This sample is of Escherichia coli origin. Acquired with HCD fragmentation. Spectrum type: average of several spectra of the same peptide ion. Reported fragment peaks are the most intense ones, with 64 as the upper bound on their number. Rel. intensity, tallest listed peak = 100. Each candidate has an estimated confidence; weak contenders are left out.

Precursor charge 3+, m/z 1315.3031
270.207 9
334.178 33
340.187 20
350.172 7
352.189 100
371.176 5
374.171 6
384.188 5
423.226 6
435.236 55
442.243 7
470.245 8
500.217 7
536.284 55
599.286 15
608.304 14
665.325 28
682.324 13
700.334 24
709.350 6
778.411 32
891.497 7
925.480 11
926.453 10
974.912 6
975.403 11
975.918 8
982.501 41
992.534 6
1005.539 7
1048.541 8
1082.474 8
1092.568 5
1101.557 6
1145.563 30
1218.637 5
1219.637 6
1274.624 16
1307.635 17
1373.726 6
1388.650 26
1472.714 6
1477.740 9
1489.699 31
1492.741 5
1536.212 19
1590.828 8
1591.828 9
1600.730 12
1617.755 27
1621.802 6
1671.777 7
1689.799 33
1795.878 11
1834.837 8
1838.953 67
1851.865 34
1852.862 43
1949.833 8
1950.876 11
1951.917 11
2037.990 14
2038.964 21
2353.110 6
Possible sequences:
1. VC[Carbamidomethyl]PIETPEGPN[Deamidated]IGLIN[Deamidated]SLSVYAQTNEYGFLETPYR | very likely, 85%
2. VC[Carbamidomethyl]PIETPEGPNIGLIN[Deamidated]SLSVYAQ[Deamidated]TNEYGFLETPYR | long shot, 10%
Chemical formula: C177H267N41O59S
Source protein: DNA-directed RNA polymerase subunit beta (rpoB, P0A8V2)
Residues: 558-592
Protein's organism: Escherichia coli
Residues the ladder does not order: V1-I4, P7-I15, N16-V20, Y21-A22, N25-E26, P33-R35
What each peak is, assuming the first: y4 at 536.284 | y3 at 435.236 | y15 13C at 1852.862 | y8 at 982.501 | y15 at 1851.865 | b16-NH3 at 1689.799 | internal VYA at 334.178 | y6 at 778.411 | y12 at 1489.699 | y9 at 1145.563 | y5 at 665.325 | y13 at 1617.755 | y11 at 1388.650 | b6 at 700.334 | internal PIE at 340.187 | b5 at 599.286 | b6-H2O at 682.324 | y13-NH3 at 1600.730 | y7 at 925.480 | b4 at 470.245 | y15-NH3 at 1834.837 | internal C[Carbamidomethyl]PIE at 500.217 | internal SVY at 350.172 | a4 at 442.243 | y14-NH3 at 1671.777 | y20 at 2353.110 | internal C[Carbamidomethyl]PI at 371.176